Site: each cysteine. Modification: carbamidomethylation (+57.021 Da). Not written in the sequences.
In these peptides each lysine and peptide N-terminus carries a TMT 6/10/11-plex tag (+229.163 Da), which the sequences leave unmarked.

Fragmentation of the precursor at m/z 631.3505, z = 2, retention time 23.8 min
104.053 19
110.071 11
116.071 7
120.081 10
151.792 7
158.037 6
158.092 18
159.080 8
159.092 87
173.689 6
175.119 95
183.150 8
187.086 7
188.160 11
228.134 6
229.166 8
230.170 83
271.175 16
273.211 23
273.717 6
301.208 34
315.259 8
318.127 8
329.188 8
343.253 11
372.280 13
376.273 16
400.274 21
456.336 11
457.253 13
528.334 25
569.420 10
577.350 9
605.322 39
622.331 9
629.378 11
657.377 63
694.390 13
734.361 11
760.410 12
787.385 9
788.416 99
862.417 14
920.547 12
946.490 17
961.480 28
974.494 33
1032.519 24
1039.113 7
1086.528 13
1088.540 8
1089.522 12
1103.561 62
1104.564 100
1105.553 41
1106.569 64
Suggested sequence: AVQEMWIR
ID confidence: confident, 99%
Modifications: only the fixed ones
Molecular formula: C54[13C]4H93N14[15N]O14S
Calculated mass: 1260.6852 Da
Mass error: +1.0 ppm
Bonds covered: 7 of 7
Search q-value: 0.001
Observed mass: 1260.686 Da
Order taken from the database: none
Identified fragments:
ion	m/z
immonium M	104.053
y1-NH3	158.092
immonium W	159.092
y1	175.119
internal VQ	228.134
tag ion	230.170
y2-NH3	271.175
a1	273.211
b1	301.208
internal MW	318.127
a2	372.280
b2	400.274
y3-NH3	457.253
b3	528.334
y4	605.322
a4	629.378
b4	657.377
y5	734.361
b5	788.416
y6	862.417
b6	974.494

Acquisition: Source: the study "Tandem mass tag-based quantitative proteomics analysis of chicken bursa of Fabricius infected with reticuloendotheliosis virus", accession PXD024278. Organism(s): Gallus gallus. Sample conditions: strain: specific-pathogen-free chicken; material: bursa of Fabricius; fraction: 8. Proteolysis: trypsin. Fragmentation by HCD; spectra measured on Q Exactive Plus.